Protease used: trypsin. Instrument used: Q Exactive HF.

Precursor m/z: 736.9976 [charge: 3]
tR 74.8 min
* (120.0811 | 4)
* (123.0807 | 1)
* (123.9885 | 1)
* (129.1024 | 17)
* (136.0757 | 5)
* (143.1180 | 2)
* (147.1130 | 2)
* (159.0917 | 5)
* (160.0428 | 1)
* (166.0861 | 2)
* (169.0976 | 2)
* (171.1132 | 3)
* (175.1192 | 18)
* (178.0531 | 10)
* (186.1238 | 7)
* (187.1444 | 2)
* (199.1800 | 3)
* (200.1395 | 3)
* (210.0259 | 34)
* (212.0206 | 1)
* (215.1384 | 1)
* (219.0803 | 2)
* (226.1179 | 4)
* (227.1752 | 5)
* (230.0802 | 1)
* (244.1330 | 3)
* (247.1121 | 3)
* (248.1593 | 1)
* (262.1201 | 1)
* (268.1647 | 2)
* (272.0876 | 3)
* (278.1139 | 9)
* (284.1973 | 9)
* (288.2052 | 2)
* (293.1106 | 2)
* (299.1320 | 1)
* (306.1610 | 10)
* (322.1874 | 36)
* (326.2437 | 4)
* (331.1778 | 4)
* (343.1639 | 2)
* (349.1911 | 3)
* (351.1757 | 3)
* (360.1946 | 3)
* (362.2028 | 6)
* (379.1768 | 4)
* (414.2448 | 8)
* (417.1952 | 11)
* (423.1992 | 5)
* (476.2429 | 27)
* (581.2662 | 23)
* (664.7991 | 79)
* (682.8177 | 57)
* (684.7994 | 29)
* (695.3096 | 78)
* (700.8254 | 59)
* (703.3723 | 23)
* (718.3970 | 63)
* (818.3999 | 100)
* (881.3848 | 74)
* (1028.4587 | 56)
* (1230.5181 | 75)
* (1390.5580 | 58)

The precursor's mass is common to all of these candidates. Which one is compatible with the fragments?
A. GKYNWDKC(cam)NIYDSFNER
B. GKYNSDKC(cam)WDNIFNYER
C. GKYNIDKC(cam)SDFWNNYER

C
Series b and y, matched ions: 3 for A, 4 for B and 10 for C.

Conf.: near certain, 99%
Annotated peaks: b11^2 = 664.80, y5 = 695.31, y9 = 1230.52, y6 = 881.38, y10 = 1390.56, y7 = 1028.46, y4 = 581.27, y1 = 175.12, YN internal = 278.11, b2 = 186.12, W immonium = 159.09, Y immonium = 136.08, F immonium = 120.08, b3-H2O = 331.18, b3 = 349.19, NID internal = 343.16, b2-NH3 = 169.10, YE internal = 293.11